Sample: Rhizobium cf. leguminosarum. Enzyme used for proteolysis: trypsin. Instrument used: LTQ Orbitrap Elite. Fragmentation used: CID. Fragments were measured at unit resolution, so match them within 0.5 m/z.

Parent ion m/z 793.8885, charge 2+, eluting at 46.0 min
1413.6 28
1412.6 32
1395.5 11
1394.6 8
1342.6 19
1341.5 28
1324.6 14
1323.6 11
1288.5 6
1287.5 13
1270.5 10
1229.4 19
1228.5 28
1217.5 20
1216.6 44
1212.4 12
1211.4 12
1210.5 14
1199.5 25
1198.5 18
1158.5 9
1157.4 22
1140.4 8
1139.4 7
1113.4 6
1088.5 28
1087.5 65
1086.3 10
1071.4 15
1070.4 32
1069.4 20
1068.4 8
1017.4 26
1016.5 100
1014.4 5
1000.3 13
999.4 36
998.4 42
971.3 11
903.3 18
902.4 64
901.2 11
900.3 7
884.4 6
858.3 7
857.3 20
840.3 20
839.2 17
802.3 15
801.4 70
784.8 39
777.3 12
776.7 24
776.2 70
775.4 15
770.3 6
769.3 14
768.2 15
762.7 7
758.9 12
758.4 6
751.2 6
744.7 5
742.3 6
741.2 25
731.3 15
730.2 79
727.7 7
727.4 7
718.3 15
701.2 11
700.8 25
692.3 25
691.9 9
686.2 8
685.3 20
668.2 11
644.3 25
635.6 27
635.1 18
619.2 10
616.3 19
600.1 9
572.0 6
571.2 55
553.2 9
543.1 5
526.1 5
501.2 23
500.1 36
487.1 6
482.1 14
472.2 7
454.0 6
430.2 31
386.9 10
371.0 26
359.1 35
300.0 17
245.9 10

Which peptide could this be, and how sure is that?
DALAEANTANDAALAR (0.99)

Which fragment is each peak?
y2 at 245.9, b3 at 300.0, y3 at 359.1, b4 at 371.0, y4 at 430.2, a5 at 472.2, b5-H2O at 482.1, b5 at 500.1, a6 at 543.1, b6-H2O at 553.2, b6 at 571.2, b6 iso1 at 572.0, y6 at 616.3, y13 2+ at 644.3, b7-NH3 at 668.2, b7 at 685.3, b7 iso1 at 686.2, y14 2+ at 700.8, y15-H2O 2+ at 727.4, y7 at 730.2, y7 iso1 at 731.3, a8 at 758.4, b8-H2O at 768.2, precursor-H2O 2+ at 784.8, y8 at 801.4, y8 iso1 at 802.3, b9-H2O at 839.2, b9-NH3 at 840.3, b9 at 857.3, b9 iso1 at 858.3, y9-H2O at 884.4, y9 at 902.4, y9 iso1 at 903.3, b10 at 971.3, y10 at 1016.5, y10 iso1 at 1017.4, b11-H2O at 1068.4, b11-NH3 or y11-H2O at 1069.4, b11 at 1086.3, y11 at 1087.5, y11 iso1 at 1088.5, b12-H2O at 1139.4, b12-NH3 at 1140.4, b12 at 1157.4, b12 iso1 at 1158.5, y12-H2O at 1198.5, b13-H2O at 1210.5, y12 at 1216.6, y12 iso1 at 1217.5, b13 at 1228.5, b13 iso1 at 1229.4, y13-NH3 at 1270.5, y13 at 1287.5, y13 iso1 at 1288.5, b14-H2O at 1323.6, b14 at 1341.5, b14 iso1 at 1342.6, b15-H2O at 1394.6, b15-NH3 at 1395.5, b15 at 1412.6, b15 iso1 at 1413.6

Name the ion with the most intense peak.
That's y10 at m/z 1016.5, in other words the last 10 residues (NTANDAALAR), charge 1+.